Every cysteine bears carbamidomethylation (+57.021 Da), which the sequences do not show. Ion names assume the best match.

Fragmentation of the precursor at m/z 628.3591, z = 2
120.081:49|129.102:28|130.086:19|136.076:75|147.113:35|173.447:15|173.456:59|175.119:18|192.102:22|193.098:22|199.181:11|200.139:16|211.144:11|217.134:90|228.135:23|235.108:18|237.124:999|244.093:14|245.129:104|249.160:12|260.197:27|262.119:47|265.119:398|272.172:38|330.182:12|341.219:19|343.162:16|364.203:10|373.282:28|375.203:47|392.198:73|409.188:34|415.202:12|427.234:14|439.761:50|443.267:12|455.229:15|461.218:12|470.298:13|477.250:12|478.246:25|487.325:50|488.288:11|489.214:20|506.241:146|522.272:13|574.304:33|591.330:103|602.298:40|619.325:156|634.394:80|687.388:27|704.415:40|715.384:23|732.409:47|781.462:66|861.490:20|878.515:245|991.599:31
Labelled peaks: 147.11 y1 +K | 260.20 y2 +L | 373.28 y3 +L | 487.33 y4 +N | 634.39 y5 +F | 781.46 y6 +F | 878.52 y7 +P | 439.76 y7++ | 991.60 y8 +I | 265.12 b2 +TY | 129.10 y1-H2O | 130.09 y1-NH3 | 470.30 y4-NH3 | 861.49 y7-NH3 | 237.12 a2 | 200.14 int(NL-CO) | 211.14 int(IP) | 217.13 int(PF-CO) | 228.14 int(NL) | 245.13 int(PF) | 262.12 int(FN) | 341.22 int(NLL) | 375.20 int(FNL) | 392.20 int(PFF) | 409.19 int(FFN) | 488.29 int(FNLL) | 506.24 int(PFFN) | 522.27 int(FFNL) | 619.33 int(PFFNL) | 732.41 int(PFFNLL) | 120.08 imm(F) | 136.08 imm(Y)
Putative peptide: TYIPFFNLLK
Assignment confidence: 0.99
Modified residues: none
Monoisotopic mass: 1254.7012 Da
Error: +1.9 ppm
Bonds covered: 8 of 9
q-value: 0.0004
From protein: Probable dual-specificity RNA methyltransferase RlmN (rlmN, Q8RFZ9)
Stretches of unproven order: T1-Y2

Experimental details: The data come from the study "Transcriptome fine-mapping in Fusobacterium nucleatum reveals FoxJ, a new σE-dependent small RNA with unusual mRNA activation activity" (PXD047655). Source organism: Fusobacterium nucleatum subsp. nucleatum ATCC 23726. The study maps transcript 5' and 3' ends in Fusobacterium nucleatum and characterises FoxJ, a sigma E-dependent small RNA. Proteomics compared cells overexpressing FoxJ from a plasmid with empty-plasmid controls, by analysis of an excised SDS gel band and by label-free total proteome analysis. Sample conditions: strain: ATCC 23726; material: cells; genome: NZ_CP028109.1. The proteins had been digested by trypsin. Fragment spectra were generated by HCD and measured on Orbitrap Fusion.